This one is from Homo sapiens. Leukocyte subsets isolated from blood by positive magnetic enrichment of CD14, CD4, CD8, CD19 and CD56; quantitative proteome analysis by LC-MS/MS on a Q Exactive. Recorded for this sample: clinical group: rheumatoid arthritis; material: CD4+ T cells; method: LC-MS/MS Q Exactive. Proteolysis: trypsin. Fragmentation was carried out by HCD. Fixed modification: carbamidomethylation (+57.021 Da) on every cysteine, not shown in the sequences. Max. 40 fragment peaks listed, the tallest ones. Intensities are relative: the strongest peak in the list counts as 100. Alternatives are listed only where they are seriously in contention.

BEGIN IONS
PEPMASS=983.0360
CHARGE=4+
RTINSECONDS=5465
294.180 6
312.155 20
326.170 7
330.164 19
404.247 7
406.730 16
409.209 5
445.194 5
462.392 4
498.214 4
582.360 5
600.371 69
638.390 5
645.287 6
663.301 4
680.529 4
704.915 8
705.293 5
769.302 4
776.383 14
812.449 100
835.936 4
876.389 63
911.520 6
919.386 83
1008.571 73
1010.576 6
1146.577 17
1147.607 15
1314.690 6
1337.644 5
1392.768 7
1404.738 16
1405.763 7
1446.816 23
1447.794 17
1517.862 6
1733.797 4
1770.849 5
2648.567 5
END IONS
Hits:
1. ISELDAFLKEPALNEANLSN[Deamidated]LKAPLDIPVPDPVKEK (long shot)
2. ISELDAFLKEPALNEAN[Deamidated]LSNLKAPLDIPVPDPVKEK (long shot)
3. ISELDAFLKEPALNEANLSNLKAPLDIPVPDPVKEK via the M+1 peak (long shot)
Source protein: Proteasome activator complex subunit 1 (PSME1, Q06323)
Protein positions: 37-72
Species: Homo sapiens
Assignments, assuming the first: 294.180 int PVP, 312.155 b3-H2O, 326.170 int PLD, 330.164 b3, 404.247 y3, 406.730 y7²⁺, 409.209 int PVPD, 445.194 int SELD, 582.360 y5-H2O, 600.371 y5, 776.383 b7, 812.449 y7, 835.936 b15²⁺, 911.520 y8, 1008.571 y9, 1314.690 b12, 1404.738 b26²⁺, 1446.816 y13, 1447.794 y27-H2O²⁺, 1517.862 y14